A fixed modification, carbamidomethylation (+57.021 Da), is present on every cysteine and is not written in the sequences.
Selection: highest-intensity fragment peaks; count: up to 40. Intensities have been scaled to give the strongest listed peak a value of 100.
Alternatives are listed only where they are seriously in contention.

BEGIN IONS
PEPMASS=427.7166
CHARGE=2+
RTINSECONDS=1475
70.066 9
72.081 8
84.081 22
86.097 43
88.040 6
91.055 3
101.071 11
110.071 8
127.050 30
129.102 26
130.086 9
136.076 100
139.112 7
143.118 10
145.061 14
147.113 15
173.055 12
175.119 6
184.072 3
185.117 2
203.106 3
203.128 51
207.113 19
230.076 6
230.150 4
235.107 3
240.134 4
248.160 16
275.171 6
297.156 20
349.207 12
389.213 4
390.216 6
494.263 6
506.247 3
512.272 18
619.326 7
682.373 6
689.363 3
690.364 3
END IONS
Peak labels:
147.113 y1 +K
248.160 y2 +T
349.207 y3 +T
512.272 y4 +Y
682.373 y6 +GL
173.055 b2 +GD
230.076 b3 +G
129.102 y1-H2O
130.086 y1-NH3
230.150 y2-H2O
494.263 y4-H2O
145.061 a2
84.081 K-NH3 immonium
86.097 L/I immonium
88.040 D immonium
136.076 Y immonium
Rank 1: GDGLYTTK
Confidence in the match: 0.99
Not ruled out: none
PTMs: none | Precursor mass error: +0.6 ppm | Explained intensity: 58% | From protein: Uncharacterized protein (DPMN_031694, A0A9D4RJK0) | Stretches of unproven order: G1-D2

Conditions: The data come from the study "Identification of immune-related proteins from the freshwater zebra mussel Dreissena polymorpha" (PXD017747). The origin of the sample is Dreissena polymorpha. Digestion was done with trypsin. Instrument = Q Exactive HF.